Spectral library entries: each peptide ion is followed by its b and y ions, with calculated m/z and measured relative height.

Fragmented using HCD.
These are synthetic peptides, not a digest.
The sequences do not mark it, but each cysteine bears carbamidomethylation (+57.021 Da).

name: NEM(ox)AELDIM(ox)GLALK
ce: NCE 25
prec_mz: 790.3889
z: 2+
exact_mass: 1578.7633
|Product m/z|Int.|Annotation|
|-----|-----|-----|
|147.113|0.23|y1|
|244.093|0.58|b2|
|260.197|0.27|y2|
|331.234|0.54|y3|
|391.128|0.69|b3|
|462.165|0.38|b4|
|501.340|0.35|y5|
|591.208|0.50|b5|
|648.375|0.31|y6|
|668.846|0.46|y12++|
|704.292|0.19|b6|
|733.367|0.12|y13++|
|761.459|0.31|y7|
|819.319|0.12|b7|
|876.486|0.88|y8|
|989.570|1.00|y9|
|1079.438|0.04|b9|
|1118.613|0.62|y10|
|1189.650|0.73|y11|
|1249.544|0.08|b11|
|1336.685|0.23|y12|

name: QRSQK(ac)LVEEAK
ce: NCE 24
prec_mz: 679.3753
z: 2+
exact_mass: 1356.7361
|Product m/z|Int.|Annotation|
|-----|-----|-----|
|147.113|0.12|y1|
|218.150|0.26|y2|
|285.167|0.02|b2|
|347.193|0.09|y3|
|441.761|0.06|b7++|
|476.235|0.10|y4|
|506.283|0.05|b8++|
|570.804|0.11|b9++|
|575.304|0.06|y5|
|606.323|0.02|b10++|
|670.363|1.00|b5|
|688.388|0.02|y6|
|783.447|0.09|b6|
|882.516|0.16|b7|
|1011.558|0.12|b8|
|1073.584|0.02|y9|
|1140.601|0.31|b9|
|1211.638|0.16|b10|

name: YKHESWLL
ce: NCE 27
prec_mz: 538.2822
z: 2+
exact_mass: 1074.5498
|Product m/z|Int.|Annotation|
|-----|-----|-----|
|132.102|0.43|y1|
|245.186|0.37|y2|
|292.166|0.11|b2|
|416.193|0.30|b6++|
|429.224|0.05|b3|
|431.265|0.01|y3|
|456.751|0.01|y7++|
|472.735|1.00|b7++|
|558.267|0.10|b4|
|645.299|0.09|b5|
|784.399|0.11|y6|
|831.378|0.47|b6|
|912.494|0.04|y7|
|944.462|0.30|b7|

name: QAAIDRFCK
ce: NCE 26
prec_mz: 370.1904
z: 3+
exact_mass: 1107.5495
|Product m/z|Int.|Annotation|
|-----|-----|-----|
|147.113|0.11|y1|
|200.103|0.01|b2|
|305.660|0.21|y4++|
|307.143|0.07|y2|
|363.174|0.69|y5++|
|401.714|0.02|b7++|
|419.716|0.77|y6++|
|454.212|0.05|y3|
|455.234|1.00|y7++|
|481.729|0.25|b8++|
|490.753|0.21|y8++|
|610.313|0.07|y4|
|725.340|0.26|y5|
|838.424|0.07|y6|

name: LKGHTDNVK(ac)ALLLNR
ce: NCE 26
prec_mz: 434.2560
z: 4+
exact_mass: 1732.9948
|Product m/z|Int.|Annotation|
|-----|-----|-----|
|175.119|0.11|y1|
|201.627|0.01|y3++|
|258.169|0.04|y4++|
|289.162|0.18|y2|
|345.858|0.09|b9+++|
|369.537|0.02|b10+++|
|383.696|0.06|b7++|
|402.246|0.94|y3|
|433.230|0.30|b8++|
|436.267|0.01|b4|
|515.330|1.00|y4|
|518.283|0.56|b9++|
|553.801|0.81|b10++|
|610.343|0.14|b11++|
|628.414|0.25|y5|
|666.885|0.01|b12++|
|699.451|0.21|y6|
|766.384|0.04|b7|
|865.453|0.07|b8|
|1035.558|0.01|b9|
|1106.595|0.06|b10|

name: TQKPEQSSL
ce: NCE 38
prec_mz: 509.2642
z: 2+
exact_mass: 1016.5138
|Product m/z|Int.|Annotation|
|-----|-----|-----|
|132.102|0.81|y1|
|219.134|0.85|y2|
|230.114|1.00|b2|
|292.656|0.04|b5++|
|306.166|0.07|y3|
|356.685|0.03|b6++|
|358.208|0.07|b3|
|400.201|0.06|b7++|
|434.225|0.06|y4|
|443.717|0.03|b8++|
|455.261|0.04|b4|
|584.304|0.10|b5|
|660.320|0.25|y6|
|712.362|0.12|b6|
|788.415|0.51|y7|
|799.394|0.07|b7|
|886.427|0.04|b8|

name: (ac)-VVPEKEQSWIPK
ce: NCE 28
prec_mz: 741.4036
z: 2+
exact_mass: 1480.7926
|Product m/z|Int.|Annotation|
|-----|-----|-----|
|147.113|0.05|y1|
|241.155|0.09|b2|
|244.166|1.00|y2|
|357.250|0.05|y3|
|508.282|0.06|y8++|
|543.329|0.01|y4|
|572.803|0.02|y9++|
|621.330|0.96|y10++|
|630.361|0.03|y5|
|670.864|0.15|y11++|
|724.388|0.02|b6|
|758.420|0.04|y6|
|852.446|0.03|b7|
|887.462|0.07|y7|
|939.478|0.03|b8|
|1015.557|0.06|y8|
|1144.600|0.03|y9|
|1238.642|0.03|b10|
|1241.652|0.32|y10|

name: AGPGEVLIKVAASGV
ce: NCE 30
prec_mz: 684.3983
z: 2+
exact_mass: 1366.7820
|Product m/z|Int.|Annotation|
|-----|-----|-----|
|118.086|0.18|y1|
|129.066|0.03|b2|
|175.108|0.42|y2|
|226.119|0.07|b3|
|262.140|0.51|y3|
|283.140|0.22|b4|
|333.177|0.19|y4|
|404.214|0.15|y5|
|412.183|0.46|b5|
|429.276|0.02|y9++|
|433.261|0.01|b9++|
|482.795|0.04|b10++|
|503.282|0.12|y6|
|511.251|0.38|b6|
|518.313|0.03|b11++|
|553.832|0.02|b12++|
|597.348|0.06|b13++|
|620.369|1.00|y13++|
|624.335|0.39|b7|
|625.859|0.02|b14++|
|631.377|0.74|y7|
|648.880|0.11|y14++|
|737.419|0.34|b8|
|744.461|0.67|y8|
|857.545|0.91|y9|
|865.514|0.05|b9|
|956.614|0.53|y10|
|964.583|0.17|b10|
|1035.620|0.20|b11|
|1085.656|0.13|y11|
|1106.657|0.18|b12|
|1142.678|0.18|y12|
|1193.689|0.03|b13|
|1239.731|0.02|y13|
|1250.710|0.02|b14|

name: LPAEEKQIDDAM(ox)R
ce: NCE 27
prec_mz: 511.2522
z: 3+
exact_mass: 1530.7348
|Product m/z|Int.|Annotation|
|-----|-----|-----|
|211.144|0.16|b2|
|282.181|0.03|b3|
|393.191|0.09|y3|
|398.714|0.06|b7++|
|496.745|0.06|y8++|
|508.218|0.19|y4|
|512.769|0.03|b9++|
|561.266|0.09|y9++|
|623.245|0.31|y5|
|625.788|0.22|y10++|
|661.306|1.00|y11++|
|668.361|0.06|b6|
|709.833|0.94|y12++|
|736.329|0.16|y6|
|796.420|0.03|b7|
|864.388|0.09|y7|